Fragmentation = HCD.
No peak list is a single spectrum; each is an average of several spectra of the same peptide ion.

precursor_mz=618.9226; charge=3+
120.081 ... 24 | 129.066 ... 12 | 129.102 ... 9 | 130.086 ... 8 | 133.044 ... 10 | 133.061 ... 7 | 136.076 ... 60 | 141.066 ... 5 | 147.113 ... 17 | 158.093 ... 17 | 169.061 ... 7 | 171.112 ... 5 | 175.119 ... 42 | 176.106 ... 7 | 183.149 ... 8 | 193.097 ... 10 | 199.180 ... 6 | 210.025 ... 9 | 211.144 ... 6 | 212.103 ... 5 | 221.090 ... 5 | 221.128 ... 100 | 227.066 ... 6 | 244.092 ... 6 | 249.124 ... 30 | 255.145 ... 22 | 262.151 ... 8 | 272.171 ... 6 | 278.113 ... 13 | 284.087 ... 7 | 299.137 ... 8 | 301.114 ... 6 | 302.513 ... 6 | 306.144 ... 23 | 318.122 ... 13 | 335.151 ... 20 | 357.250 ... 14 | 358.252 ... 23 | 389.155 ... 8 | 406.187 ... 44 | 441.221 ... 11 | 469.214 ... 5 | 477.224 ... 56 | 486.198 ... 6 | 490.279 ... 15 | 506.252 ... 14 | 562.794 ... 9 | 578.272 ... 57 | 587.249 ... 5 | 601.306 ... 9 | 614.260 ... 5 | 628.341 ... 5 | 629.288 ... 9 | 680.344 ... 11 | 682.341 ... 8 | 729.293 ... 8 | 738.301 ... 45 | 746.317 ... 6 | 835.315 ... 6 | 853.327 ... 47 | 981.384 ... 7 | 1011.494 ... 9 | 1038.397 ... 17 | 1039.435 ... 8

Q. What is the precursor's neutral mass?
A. A neutral mass of 1853.746 Da follows from (m/z − 1.00728) × 3.

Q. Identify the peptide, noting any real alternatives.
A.
#1 TFGYYNAGQDC(cam)TAAC(cam)R (confidence 99%)

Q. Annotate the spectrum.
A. 120.081 -> F immonium | 129.066 -> int. AG | 133.044 -> C(cam) immonium | 136.076 -> Y immonium | 158.093 -> y(1)-NH3 | 175.119 -> y(1) | 193.097 -> int. GY-CO | 221.090 -> int. GY | 221.128 -> a(2) | 244.092 -> int. QD | 249.124 -> b(2) | 278.113 -> int. YN | 301.114 -> int. GQD | 306.144 -> b(3) | 318.122 -> y(2)-NH3 | 335.151 -> y(2) | 389.155 -> y(3)-NH3 | 406.187 -> y(3) | 469.214 -> b(4) | 477.224 -> y(4) | 578.272 -> y(5) | 614.260 -> b(5)-H2O | 729.293 -> b(6)-NH3 | 738.301 -> y(6) | 746.317 -> b(6) | 835.315 -> y(7)-H2O | 853.327 -> y(7) | 981.384 -> y(8) | 1038.397 -> y(9)

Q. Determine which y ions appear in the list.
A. y1, y2, y3, y4, y5, y6, y7, y8 and y9.